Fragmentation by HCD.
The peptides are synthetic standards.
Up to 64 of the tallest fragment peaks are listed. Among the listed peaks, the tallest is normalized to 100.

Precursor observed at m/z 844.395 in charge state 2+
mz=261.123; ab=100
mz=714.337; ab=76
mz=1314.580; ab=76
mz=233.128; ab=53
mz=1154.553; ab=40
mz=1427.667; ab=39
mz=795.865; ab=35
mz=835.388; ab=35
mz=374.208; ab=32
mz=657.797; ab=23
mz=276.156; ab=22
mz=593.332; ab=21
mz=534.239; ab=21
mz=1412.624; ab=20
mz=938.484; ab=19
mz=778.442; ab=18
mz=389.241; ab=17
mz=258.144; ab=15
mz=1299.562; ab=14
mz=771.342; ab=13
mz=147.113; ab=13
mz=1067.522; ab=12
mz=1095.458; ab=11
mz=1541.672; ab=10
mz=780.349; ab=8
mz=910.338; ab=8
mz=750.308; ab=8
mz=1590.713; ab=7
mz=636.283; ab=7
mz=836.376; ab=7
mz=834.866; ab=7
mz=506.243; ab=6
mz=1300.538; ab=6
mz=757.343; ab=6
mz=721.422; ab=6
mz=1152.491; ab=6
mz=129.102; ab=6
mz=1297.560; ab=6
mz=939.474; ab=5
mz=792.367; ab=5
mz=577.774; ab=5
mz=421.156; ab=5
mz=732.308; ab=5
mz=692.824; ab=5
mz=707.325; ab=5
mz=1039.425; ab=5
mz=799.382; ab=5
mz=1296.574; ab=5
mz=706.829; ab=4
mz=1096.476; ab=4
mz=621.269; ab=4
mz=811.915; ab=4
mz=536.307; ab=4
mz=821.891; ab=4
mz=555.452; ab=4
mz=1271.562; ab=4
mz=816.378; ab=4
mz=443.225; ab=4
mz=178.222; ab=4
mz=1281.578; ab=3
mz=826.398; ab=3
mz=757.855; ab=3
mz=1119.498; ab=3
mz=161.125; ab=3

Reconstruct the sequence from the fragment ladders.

The precursor at m/z 844.395 with charge 2+ has a neutral mass of 1686.775 Da.

Take water plus a proton (19.018) as the start and read the y series from the C-terminus:
y1 147.113: +128.095 = K
y2 276.156: +129.043 = E
y3 389.241: +113.085 = L/I
y4 536.307: +147.066 = F
y5 593.332: +57.025 = G
y6 721.422: +128.090 = K
y7 778.442: +57.020 = G
y8 938.484: +160.042 = C(+57.02)
y9 1067.522: +129.038 = E
y10 1154.553: +87.031 = S
y11 1314.580: +160.027 = C(+57.02)
y12 1427.667: +113.087 = L/I
y13 1590.713: +163.046 = Y
From the last y ion up to MH+: 97.07 = P

b series, read from the N-terminus, beginning at a proton (1.007):
b2 261.123: +260.116 = possibly L/I + M(+15.99), or P + Y
b3 374.208: +113.085 = L/I
b4 534.239: +160.031 = C(+57.02)
b5 621.269: +87.030 = S
b6 750.308: +129.039 = E
b7 910.338: +160.030 = C(+57.02)
b9 1095.458: +185.120 = possibly G + K
b10 1152.491: +57.033 = G
b11 1299.562: +147.071 = F
b13 1541.672: +242.110 = possibly E + L/I, or N + Q
The gap from the last b ion to the whole peptide (MH+, less water) is 128.10, which corresponds to K

The matching peptide is PYIC(cam)SEC(cam)GKGFIEK; 1686.775 Da is its calculated mass. The ladders do not distinguish L from I.

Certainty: 0.99
Peak identities: 261.12 (b2), 714.34 (y12++), 1314.58 (y11), 233.13 (a2), 1154.55 (y10), 1427.67 (y12), 795.87 (y13++), 835.39 (parent-H2O++), 374.21 (b3), 657.80 (y11++), 276.16 (y2), 593.33 (y5), 534.24 (b4), 1412.62 (b12), 938.48 (y8), 778.44 (y7), 389.24 (y3), 258.14 (y2-H2O), 1299.56 (b11), 771.34 (b13++), 147.11 (y1), 1067.52 (y9), 1095.46 (b9), 1541.67 (b13), 910.34 (b7), 750.31 (b6), 1590.71 (y13), 506.24 (a4), 721.42 (y6), 1152.49 (b10), 129.10 (y1-H2O), 1297.56 (y11-NH3), 577.77 (y10++), 732.31 (b6-H2O), 707.33 (b12++ M+1), 1296.57 (y11-H2O), 706.83 (b12++), 621.27 (b5), 536.31 (y4), 1271.56 (a11)